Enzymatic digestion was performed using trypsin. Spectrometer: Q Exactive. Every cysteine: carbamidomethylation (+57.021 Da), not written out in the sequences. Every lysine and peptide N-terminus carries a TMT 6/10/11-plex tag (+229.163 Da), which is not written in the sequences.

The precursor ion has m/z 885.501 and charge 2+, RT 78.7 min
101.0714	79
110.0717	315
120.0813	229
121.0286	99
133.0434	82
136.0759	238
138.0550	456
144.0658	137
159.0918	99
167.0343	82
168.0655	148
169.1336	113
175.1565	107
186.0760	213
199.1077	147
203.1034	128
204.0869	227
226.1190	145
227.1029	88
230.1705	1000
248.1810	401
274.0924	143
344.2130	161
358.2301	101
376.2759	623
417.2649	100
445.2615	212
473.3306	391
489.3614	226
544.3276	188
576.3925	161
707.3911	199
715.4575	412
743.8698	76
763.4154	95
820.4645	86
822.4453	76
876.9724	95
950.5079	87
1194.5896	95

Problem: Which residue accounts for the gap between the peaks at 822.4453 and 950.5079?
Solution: The gap amounts to 128.0626; the matching residue is glutamine (Q) at residue mass 128.0586.

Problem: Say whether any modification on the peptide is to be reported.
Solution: Yes, namely deamidation on N8.

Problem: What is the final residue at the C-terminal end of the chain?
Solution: Lysine, i.e. K.

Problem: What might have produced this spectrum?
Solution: NTVYLQMN(deam)SLK (0.95)

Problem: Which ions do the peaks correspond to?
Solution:
101.0714,imm. Q
136.0759,imm. Y
230.1705,cleaved tag
344.2130,b1
376.2759,y1
417.2649,a2
445.2615,b2
489.3614,y2
544.3276,b3
576.3925,y3
707.3911,b4
820.4645,b5
822.4453,y5
876.9724,precursor-NH3^2+
950.5079,y6
1194.5896,b8

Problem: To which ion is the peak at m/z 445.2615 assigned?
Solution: Peak m/z 445.2615 -> b2: the first 2 residues (NT), charge 1+.